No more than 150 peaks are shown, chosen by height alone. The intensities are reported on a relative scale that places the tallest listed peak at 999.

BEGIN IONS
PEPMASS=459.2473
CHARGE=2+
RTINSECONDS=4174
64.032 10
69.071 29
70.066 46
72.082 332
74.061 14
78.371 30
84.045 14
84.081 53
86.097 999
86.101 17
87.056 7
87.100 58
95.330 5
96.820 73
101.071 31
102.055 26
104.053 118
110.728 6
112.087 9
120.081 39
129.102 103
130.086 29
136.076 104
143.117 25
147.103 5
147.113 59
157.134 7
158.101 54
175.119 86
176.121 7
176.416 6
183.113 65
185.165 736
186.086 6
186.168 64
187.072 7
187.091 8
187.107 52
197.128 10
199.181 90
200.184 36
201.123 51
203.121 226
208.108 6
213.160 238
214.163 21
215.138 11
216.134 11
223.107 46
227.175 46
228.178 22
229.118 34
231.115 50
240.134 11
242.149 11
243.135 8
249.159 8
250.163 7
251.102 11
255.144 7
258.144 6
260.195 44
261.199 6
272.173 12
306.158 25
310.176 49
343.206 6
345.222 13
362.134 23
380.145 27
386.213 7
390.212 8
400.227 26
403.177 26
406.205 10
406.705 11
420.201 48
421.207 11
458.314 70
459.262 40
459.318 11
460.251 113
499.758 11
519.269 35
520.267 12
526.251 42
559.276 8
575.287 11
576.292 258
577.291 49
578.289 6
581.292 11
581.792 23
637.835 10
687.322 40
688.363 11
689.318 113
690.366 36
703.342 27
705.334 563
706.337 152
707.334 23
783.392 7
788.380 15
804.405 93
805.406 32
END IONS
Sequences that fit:
#1 IVEGVNMR, probability 99%
Theoretical neutral mass: 916.4800 Da | Bonds covered: 7 of 7 | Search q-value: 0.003 | Cleavage: one end was not made by the enzyme | Order not shown by the fragments: none
What each peak is:
immonium L/I	86.097
a2	185.165
y6	705.334
immonium V	72.082
y5	576.292
b2	213.160
y6 M+1	706.337
immonium M	104.053
y7	804.405
y1	175.119
a2 M+1	186.168
immonium L/I M+1	87.100
internal-VE-CO	201.123
y5 M+1	577.291
y3	420.201
y6-H2O	687.322
y4	519.269
internal-VE	229.118
y7 M+1	805.406
y3-NH3	403.177
immonium E	102.055
y2	306.158
y6 M+2	707.334
b2 M+1	214.163
immonium E-H2O	84.045
y3 M+1	421.207
immonium R-NH3	112.087
immonium N	87.056
y1 M+1	176.121
internal-EG	187.072
y5 M+2	578.289

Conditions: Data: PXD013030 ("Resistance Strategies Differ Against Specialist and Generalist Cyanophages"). Experimental condition: organism: Synechococcus; treatment: uninfected. Protease used: trypsin. MS2 spectra: HCD, acquired on Q Exactive.